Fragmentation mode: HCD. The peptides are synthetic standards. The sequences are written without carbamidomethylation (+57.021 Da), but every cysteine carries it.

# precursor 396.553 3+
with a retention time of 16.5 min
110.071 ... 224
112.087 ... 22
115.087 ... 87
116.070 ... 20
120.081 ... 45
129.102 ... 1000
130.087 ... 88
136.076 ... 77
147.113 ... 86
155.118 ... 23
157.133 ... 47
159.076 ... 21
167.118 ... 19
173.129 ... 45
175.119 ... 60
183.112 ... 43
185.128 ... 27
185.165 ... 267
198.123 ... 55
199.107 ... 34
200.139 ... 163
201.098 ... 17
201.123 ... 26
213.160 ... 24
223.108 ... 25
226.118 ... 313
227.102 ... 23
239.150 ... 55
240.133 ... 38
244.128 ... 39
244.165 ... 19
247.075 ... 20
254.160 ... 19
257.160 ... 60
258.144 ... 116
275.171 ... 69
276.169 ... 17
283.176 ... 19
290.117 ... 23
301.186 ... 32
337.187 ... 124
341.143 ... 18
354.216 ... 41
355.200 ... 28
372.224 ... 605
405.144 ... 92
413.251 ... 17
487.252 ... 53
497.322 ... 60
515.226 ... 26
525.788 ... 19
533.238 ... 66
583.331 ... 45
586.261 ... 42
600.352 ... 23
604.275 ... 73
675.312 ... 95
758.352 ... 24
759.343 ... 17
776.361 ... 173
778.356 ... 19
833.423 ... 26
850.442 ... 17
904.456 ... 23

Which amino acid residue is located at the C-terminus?
K = lysine.

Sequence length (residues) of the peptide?
Residue count: 11.

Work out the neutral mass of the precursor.
Using (m/z − 1.00728) × 3, the mass is 1186.637 Da.

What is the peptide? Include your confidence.
VIAKTGMDPQK
ID confidence: 0.99
Could also be: n/a

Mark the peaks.
- 147.113: y1 +K
- 275.171: y2 +Q
- 372.224: y3 +P
- 487.252: y4 +D
- 244.128: y4++
- 675.312: y6 +GM
- 776.361: y7 +T
- 904.456: y8 +K
- 213.160: b2 +VI
- 129.102: y1-H2O
- 130.087: y1-NH3
- 257.160: y2-H2O
- 258.144: y2-NH3
- 354.216: y3-H2O
- 355.200: y3-NH3
- 758.352: y7-H2O
- 185.165: a2
- 283.176: internal AKT-H2O
- 290.117: internal TGM
- 301.186: internal AKT
- 341.143: internal DPQ
- 405.144: internal TGMD

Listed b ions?
b2.

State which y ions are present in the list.
y1, y2, y3, y4, y6, y7 and y8.

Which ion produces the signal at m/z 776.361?
The peak at m/z 776.361 belongs to y7, i.e. the last 7 residues (TGMDPQK), charge 1+.